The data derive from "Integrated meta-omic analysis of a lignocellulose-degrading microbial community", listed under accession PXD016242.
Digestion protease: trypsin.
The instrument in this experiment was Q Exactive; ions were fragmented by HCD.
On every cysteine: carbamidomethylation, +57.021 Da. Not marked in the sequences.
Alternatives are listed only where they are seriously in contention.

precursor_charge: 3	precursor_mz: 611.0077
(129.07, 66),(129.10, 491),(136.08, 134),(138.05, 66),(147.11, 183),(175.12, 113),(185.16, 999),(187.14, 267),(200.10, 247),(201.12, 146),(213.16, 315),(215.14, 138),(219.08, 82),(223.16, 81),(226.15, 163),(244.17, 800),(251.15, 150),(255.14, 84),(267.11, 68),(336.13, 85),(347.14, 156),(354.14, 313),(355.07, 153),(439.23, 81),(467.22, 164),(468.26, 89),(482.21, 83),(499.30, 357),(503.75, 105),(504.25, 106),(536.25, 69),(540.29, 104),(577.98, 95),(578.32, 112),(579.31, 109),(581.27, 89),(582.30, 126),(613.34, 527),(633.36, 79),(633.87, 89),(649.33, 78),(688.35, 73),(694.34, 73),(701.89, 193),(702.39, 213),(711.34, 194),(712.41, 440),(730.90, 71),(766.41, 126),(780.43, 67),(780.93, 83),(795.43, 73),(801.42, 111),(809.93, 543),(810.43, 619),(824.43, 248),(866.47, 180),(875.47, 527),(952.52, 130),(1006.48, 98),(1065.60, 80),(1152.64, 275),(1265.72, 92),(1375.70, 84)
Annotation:
ion	m/z
y1	147.11
y2	244.17
y5	582.30
y6	711.34
y7	824.43
y8	952.52
y9	1065.60
y10	1152.64
y11	1265.72
y11++	633.36
y12++	701.89
y14++	809.93
y14+++	540.29
y15++	866.47
y15+++	577.98
b2	213.16
b7	766.41
y1-H2O	129.10
y2-H2O	226.15
y14-NH3++	801.42
a2	185.16
internal-SEH-H2O	336.13
internal-SEH	354.14
internal-LSEH	467.22
y15+++ M+1	578.32
y11++ M+1	633.87
y12++ M+1	702.39
y14++ M+1	810.43
Rank 1: VLSEHLSLKLENSHPK (99%)
Modified residues: none
Formula: C81H135N23O25
Monoisotopic mass: 1829.9999 Da
Mass error: +0.7 ppm
Share of listed intensity explained: 58%
Bond coverage: 12 of 15
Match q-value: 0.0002
Source protein: TldD/PmbA family (COPRO5265_1275, B5Y9Y1)
Residues: 257-272
Measured neutral mass: 1830.001 Da
Probable co-eluting peptide: AGAM[Oxidation]YVNPNLR [z=2] - b2 129.07, y1 175.12, b3 200.10, b4 347.14, y4 499.30, y5 613.34, y6 712.41, y7 875.47